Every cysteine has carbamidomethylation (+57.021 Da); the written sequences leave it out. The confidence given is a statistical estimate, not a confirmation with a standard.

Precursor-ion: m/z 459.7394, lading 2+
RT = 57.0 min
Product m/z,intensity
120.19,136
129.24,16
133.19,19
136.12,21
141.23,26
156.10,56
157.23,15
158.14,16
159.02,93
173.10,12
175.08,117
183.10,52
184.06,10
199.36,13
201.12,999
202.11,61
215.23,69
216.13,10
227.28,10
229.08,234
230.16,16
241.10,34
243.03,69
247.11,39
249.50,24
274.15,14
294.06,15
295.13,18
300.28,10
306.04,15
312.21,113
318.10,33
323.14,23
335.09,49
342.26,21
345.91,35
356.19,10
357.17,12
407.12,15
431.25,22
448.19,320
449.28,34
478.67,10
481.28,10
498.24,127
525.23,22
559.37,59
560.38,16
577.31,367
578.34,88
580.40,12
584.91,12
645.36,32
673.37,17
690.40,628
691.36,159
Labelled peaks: y1 +R = 175.08, y2 +C = 335.09, y3 +L = 448.19, y4 +E = 577.31, y5 +L = 690.40, b2 +DI = 229.08, b3 +L = 342.26, y2-NH3 = 318.10, y3-NH3 = 431.25, y4-H2O = 559.37, a2 = 201.12, y3 13C = 449.28, y4-H2O 13C = 560.38, y4 13C = 578.34, y5 13C = 691.36
Best candidate: DILELCR 99%
Formula: C38H67N11O13S; Matched intensity: 70%; Backbone bonds with an ion: 5 of 6; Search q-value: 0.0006; Precursor neutral mass: 917.464 Da

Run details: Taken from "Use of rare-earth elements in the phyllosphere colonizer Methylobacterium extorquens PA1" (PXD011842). Taxonomy: Methylorubrum extorquens PA1. Cells lysed in 8 M urea by sonication, reduced with TCEP, alkylated with iodoacetamide, trypsin-digested, C18-desalted; nanoLC on a 50 cm EASY-Spray C18 column, Orbitrap Fusion DDA top-speed with HCD and ion-trap MS2. Conditions of this sample: strain: PA1; material: bacterial cells. Proteins were subjected to digestion with trypsin. The instrument was Orbitrap Fusion, and the fragmentation method was HCD. Fragment masses are of low resolution, good to about 0.5 m/z.